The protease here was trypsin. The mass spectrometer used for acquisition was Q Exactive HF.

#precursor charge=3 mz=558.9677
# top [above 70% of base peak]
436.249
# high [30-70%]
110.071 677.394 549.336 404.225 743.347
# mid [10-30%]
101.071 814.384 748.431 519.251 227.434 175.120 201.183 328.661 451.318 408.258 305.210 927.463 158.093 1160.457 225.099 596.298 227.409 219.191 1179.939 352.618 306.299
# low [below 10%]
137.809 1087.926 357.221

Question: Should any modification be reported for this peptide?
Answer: Yes. Modification(s): an iTRAQ 8-plex tag on the N-terminus.

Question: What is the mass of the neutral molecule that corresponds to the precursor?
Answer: The value is 1673.881 Da, the product of (m/z − 1.00728) and 3.

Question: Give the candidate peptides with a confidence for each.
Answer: (itraq8)-MIQALASHDAGTR, 0.99

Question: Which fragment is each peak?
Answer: 175.120 (y1) | 404.225 (y4) | 519.251 (y5) | 328.661 (y6++) | 743.347 (y7) | 814.384 (y8) | 927.463 (y9) | 436.249 (b1) | 549.336 (b2) | 677.394 (b3) | 748.431 (b4) | 158.093 (y1-NH3) | 408.258 (a1) | 225.099 (SH internal) | 101.071 (immonium Q) | 110.071 (immonium H) | 305.210 (tag ion)

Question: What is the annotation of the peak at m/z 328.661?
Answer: The ion y6++ gives the peak at m/z 328.661; it corresponds to the last 6 residues (HDAGTR), charge 2+.

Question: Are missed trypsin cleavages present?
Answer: Missed sites: 0.

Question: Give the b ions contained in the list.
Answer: b1, b2, b3 and b4.

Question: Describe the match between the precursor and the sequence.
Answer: The error is -0.8 ppm, given a calculated m/z of 558.9681.